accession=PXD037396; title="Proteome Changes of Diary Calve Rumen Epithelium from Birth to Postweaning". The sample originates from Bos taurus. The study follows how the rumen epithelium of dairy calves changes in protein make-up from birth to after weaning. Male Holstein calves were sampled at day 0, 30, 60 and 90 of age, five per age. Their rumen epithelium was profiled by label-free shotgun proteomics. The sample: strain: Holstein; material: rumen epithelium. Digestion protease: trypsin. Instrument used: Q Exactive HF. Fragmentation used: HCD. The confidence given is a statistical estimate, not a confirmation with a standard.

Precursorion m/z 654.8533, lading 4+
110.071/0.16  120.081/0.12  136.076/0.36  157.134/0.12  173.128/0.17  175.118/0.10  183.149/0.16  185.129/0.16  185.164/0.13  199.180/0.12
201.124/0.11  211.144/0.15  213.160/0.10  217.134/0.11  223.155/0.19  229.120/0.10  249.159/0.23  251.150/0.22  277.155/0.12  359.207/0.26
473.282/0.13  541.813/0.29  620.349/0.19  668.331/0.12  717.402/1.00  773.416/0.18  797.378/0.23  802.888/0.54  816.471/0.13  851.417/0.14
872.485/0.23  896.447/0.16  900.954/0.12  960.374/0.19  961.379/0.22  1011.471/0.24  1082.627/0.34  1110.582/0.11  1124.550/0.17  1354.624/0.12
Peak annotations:
m/z 175.118: y1 +R
m/z 473.282: y4 +QLG
m/z 620.349: y5 +F
m/z 717.402: y6 +P
m/z 359.207: y6++
m/z 816.471: y7 +V
m/z 251.150: b2 +HI
m/z 802.888: b14++
m/z 851.417: b15++ +P
m/z 900.954: b16++ +V
m/z 1110.582: y10-NH3
m/z 223.155: a2
m/z 173.128: int(IS-CO)
m/z 201.124: int(IS)
m/z 110.071: Imm-H
m/z 120.081: Imm-F
Peptide: HISC[Carbamidomethyl]SLLILHAEDDPVVPFQLGR (very likely, 90%)
Calculated monoisotopic mass: 2615.3530 Da
Matched intensity: 46%
Taxon: Bos taurus
Neutral mass: 2615.384 Da